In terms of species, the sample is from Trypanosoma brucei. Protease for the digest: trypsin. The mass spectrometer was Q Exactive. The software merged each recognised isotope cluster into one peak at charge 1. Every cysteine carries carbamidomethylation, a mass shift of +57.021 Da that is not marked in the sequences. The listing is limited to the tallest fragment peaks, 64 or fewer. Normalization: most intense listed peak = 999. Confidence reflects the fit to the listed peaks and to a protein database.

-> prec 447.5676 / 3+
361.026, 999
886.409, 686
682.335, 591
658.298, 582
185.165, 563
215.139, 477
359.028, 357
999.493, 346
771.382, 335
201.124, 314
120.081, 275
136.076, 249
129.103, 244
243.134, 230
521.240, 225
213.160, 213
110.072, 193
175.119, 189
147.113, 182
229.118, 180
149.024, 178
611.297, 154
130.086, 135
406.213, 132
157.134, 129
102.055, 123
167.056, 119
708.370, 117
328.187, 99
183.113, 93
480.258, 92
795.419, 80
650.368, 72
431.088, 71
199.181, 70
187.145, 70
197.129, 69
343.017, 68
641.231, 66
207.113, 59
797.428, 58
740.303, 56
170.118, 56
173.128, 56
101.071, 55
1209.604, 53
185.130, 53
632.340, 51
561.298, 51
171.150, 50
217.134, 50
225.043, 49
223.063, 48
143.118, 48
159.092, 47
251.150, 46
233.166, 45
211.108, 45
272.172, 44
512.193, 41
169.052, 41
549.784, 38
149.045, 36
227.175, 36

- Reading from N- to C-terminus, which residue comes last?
  That is lysine (K).

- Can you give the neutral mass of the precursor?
  1339.681 Da [(m/z − 1.00728) × 3].

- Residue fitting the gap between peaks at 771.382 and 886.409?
  Here the gap is 115.027, a match for aspartate (D) with its residue mass of 115.027.

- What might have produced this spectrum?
  LEVIDIHDCVK
Match confidence: 0.99

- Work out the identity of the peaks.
  Imm-E 102.06 | Imm-H 110.07 | y1-H2O 129.10 | y1-NH3 130.09 | y1 147.11 | a2 215.14 | b2 243.13 | int(VID) 328.19 | y3 406.21 | int(HDCV) 512.19 | y4 521.24 | y9^2 549.78 | y5 658.30 | y6 771.38 | y7 886.41 | y8 999.49 | y10-H2O 1209.60

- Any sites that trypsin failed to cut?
  No, none.